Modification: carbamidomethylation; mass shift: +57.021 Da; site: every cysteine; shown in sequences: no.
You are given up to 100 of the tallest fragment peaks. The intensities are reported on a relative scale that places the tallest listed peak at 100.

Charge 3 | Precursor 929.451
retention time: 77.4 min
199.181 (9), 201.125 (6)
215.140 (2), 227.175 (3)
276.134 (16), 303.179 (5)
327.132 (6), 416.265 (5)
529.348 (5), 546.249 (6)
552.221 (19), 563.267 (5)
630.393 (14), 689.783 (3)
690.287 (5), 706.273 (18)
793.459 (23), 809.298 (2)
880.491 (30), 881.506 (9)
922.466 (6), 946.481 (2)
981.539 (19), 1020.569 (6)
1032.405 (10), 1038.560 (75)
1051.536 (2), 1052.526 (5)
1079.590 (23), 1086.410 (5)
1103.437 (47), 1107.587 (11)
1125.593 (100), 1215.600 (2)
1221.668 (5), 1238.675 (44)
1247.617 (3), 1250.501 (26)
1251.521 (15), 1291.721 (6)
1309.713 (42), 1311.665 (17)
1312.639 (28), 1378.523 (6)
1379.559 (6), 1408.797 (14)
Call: FFHNCPDNAFQVALSGTSYTLLQR, near certain, 99%
Monoisotopic mass: 2785.3282 Da
Intensity explained: 79%
Backbone bonds with an ion: 17 of 23
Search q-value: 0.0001
Explained peaks: 199.181 int. LL-CO, 201.125 int. LS, 215.140 int. TL, 227.175 int. LL, 276.134 int. FQ, 303.179 y2+, 327.132 int. PDN, 416.265 y3+, 529.348 y4+, 546.249 b4+, 552.221 b9++, 630.393 y5+, 689.783 b11++, 706.273 b5+, 793.459 y6+, 880.491 y7+, 981.539 y8+, 1032.405 b8+, 1038.560 y9+, 1086.410 b9-NH3+, 1103.437 b9+, 1107.587 y10-H2O+, 1125.593 y10+, 1238.675 y11+, 1250.501 b10+, 1291.721 y12-H2O+, 1309.713 y12+, 1408.797 y13+

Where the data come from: The sample was sourced from Arabidopsis thaliana. Recorded for this sample: strain: Col-0; material: roots; treatment: naphthyl acetic acid; dose: 5 µM; time: 3 days after treatment (17 days growth); medium: 0.3x Murashige and Skoog, 1% sucrose, liquid; extract: anti-GFP co-immunoprecipitation of crosslinked microsomes. Protease for the digest: trypsin. Spectra from Q Exactive.